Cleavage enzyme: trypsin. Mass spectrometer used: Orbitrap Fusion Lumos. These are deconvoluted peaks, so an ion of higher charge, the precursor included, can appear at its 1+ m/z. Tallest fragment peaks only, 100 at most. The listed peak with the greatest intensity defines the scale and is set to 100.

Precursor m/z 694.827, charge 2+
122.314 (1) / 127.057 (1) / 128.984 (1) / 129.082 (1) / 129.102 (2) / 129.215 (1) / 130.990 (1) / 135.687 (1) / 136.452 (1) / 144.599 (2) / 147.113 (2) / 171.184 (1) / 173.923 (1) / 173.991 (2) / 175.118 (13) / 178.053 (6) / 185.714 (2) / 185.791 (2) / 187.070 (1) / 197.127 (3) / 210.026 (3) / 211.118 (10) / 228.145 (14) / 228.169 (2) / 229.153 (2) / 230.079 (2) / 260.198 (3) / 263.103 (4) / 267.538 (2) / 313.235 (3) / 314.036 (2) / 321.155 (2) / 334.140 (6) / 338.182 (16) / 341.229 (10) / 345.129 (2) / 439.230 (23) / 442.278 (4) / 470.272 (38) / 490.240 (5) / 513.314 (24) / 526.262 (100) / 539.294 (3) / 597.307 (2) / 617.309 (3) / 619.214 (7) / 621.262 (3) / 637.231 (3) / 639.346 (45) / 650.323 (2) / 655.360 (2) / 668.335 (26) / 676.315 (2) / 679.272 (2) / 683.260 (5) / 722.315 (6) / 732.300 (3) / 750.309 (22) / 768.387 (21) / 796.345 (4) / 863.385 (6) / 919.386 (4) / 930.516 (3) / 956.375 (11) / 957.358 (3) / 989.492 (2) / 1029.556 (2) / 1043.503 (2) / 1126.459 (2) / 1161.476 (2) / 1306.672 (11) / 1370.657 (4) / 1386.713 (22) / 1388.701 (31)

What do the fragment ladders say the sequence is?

Charge 2+ and m/z 694.827 put the neutral mass of the precursor at 1387.639 Da.

y series, read from the C-terminus, beginning at water plus a proton (19.018):
y1 175.118: +156.100 = R
y2 338.182: +163.064 = Y
y3 439.230: +101.048 = T
y4 526.262: +87.032 = S
y5 639.346: +113.084 = L/I
y6 768.387: +129.041 = E
y7 919.386: +150.999 = C(+47.98)
Final y -> MH+: 469.26 = an open gap

b ladder, starting at 1.007 for a proton, read from the N-terminus:
b2 228.145: +227.138 = a gap consistent with A + R, or L/I + N, or Q + V
b3 341.229: +113.084 = L/I
b4 470.272: +129.043 = E
b5 621.262: +150.990 = C(+47.98)
b6 750.309: +129.047 = E
b7 863.385: +113.076 = L/I

These steps get as far as [gap 227.138]LEC(+47.98)ELSTYR, leaving the gaps open. Each L may be isoleucine.

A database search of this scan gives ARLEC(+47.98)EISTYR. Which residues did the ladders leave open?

AR accounts for the 227.138 gap (calc. 227.138).
Peptide mass: 1387.640 Da (calculated).

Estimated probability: 0.90
Fragment matches:
175.118 y1
338.182 y2
439.230 y3
526.262 y4
639.346 y5
768.387 y6
919.386 y7
228.145 b2
341.229 b3
470.272 b4
621.262 b5
750.309 b6
863.385 b7
321.155 y2-NH3
211.118 b2-NH3
732.300 b6-H2O
313.235 a3
442.278 a4
722.315 a6